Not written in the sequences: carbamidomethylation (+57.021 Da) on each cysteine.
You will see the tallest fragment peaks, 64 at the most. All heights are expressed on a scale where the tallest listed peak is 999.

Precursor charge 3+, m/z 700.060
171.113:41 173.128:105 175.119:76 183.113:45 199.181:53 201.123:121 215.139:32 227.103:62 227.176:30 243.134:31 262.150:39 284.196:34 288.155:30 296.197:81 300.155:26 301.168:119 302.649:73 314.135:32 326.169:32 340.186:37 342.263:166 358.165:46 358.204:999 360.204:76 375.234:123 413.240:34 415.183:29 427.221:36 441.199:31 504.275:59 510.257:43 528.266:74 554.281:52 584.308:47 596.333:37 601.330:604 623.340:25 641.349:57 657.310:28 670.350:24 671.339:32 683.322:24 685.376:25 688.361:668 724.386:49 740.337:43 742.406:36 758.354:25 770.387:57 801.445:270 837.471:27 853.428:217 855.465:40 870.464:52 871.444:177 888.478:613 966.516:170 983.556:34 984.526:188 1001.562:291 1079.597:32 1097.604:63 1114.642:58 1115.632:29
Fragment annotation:
- 175.12: y1
- 262.15: y2
- 375.23: y3
- 504.28: y4
- 601.33: y5
- 301.17: y5 2+
- 688.36: y6
- 801.45: y7
- 888.48: y8
- 1001.56: y9
- 1114.64: y10
- 171.11: b2
- 284.20: b3
- 413.24: b4
- 528.27: b5
- 641.35: b6
- 770.39: b7
- 871.44: b8
- 984.53: b9
- 1097.60: b10
- 358.20: y3-NH3
- 584.31: y5-NH3
- 670.35: y6-H2O
- 671.34: y6-NH3
- 870.46: y8-H2O
- 983.56: y9-H2O
- 510.26: b5-H2O
- 623.34: b6-H2O
- 853.43: b8-H2O
- 966.52: b9-H2O
- 1079.60: b10-H2O
- 173.13: int. IS-CO
- 183.11: int. IS-H2O
- 199.18: int. LI-CO
- 201.12: int. IS
- 215.14: int. TL
- 227.10: int. PE
- 227.18: int. LI
- 243.13: int. LE
- 288.16: int. SLS
- 300.16: int. GLE
- 314.14: int. SPE
- 340.19: int. PEL
- 415.18: int. GLED
- 427.22: int. LSPE
Suggested sequence: LGLEDLETLIISLSPELSR
Confidence: very strong
Competing matches: n/a
Mods: none
Formula: C93H160N22O32
Matched intensity: 87%
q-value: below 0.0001
From protein: GCS light chain (EmuJ_000887650, A0A068YG87)
Protein positions: 104-122

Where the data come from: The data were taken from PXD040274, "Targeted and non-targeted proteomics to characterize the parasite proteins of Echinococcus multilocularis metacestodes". Organism of origin: Echinococcus multilocularis. Sample conditions: material: metacestode vesicle tissue; method: nanoLC C18, Q Exactive, data-dependent label-free. Digested with trypsin. Fragmentation type: HCD.